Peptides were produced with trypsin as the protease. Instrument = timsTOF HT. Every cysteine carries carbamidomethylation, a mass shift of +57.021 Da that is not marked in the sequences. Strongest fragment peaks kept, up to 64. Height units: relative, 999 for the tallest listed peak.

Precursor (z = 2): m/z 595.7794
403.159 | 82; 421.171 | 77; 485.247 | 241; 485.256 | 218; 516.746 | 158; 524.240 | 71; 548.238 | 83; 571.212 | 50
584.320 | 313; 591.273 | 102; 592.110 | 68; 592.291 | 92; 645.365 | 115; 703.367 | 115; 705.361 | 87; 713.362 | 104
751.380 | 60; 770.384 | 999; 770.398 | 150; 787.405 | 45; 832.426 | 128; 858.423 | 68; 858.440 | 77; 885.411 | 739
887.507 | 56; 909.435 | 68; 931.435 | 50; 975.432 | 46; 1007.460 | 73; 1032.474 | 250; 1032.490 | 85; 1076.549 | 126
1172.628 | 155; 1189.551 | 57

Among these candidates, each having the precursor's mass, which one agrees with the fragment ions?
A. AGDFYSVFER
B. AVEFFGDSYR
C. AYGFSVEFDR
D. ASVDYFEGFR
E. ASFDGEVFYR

The answer is E.

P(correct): 0.99
Fragment annotation: 485.247: y3, 584.320: y4, 713.362: y5, 770.384: y6, 885.411: y7, 1032.474: y8, 516.746: y8^2+, 421.171: b4, 403.159: b4-18